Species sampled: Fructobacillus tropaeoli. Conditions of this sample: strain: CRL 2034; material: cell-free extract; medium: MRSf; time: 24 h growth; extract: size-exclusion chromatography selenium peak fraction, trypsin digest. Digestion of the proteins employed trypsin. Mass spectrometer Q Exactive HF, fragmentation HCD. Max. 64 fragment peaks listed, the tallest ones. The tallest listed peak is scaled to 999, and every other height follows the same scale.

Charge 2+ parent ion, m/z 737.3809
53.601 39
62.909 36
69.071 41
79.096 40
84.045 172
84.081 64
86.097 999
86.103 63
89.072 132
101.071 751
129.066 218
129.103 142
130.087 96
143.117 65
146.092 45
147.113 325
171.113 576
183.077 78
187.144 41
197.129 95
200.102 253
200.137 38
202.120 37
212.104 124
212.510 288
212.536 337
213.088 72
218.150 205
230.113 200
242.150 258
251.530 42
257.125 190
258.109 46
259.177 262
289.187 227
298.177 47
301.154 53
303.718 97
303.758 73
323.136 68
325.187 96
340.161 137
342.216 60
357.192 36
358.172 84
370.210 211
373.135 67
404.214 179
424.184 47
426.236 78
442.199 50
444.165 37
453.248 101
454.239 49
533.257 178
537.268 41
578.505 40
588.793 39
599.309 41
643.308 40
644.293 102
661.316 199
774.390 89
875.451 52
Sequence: IGAQTQTIQEDAAK (near certain)
Chemical formula: C61H104N18O24
Theoretical neutral mass: 1472.7471 Da
Error: +0.1 ppm
Precursor neutral mass: 1472.747 Da
Residues the ladder does not order: I1-G2, T5-Q6, T7-I8
Assigned peaks: imm. L/I (86.097); imm. Q (101.071); b2 (171.113); y1 (147.113); b3 (242.150); AQ internal (200.102); y3 (289.187); GA internal (129.066); b4 (370.210); y2 (218.150); QT internal (230.113); y6 (661.316); GAQ internal (257.125); y4 (404.214); y5 (533.257); imm. E-H2O (84.045); y1-H2O (129.103); QTQ-H2O internal (340.161); QT-H2O internal (212.104); y6-NH3 (644.293); b5-H2O (453.248); y1-NH3 (130.087); QTQ internal (358.172); QED internal (373.135); a2 (143.117); imm. K-NH3 (84.081); a4 (342.216); y8 (875.451); QE internal (258.109); b6 (599.309); y6-H2O (643.308); y2-H2O (200.137); QT-CO internal (202.120)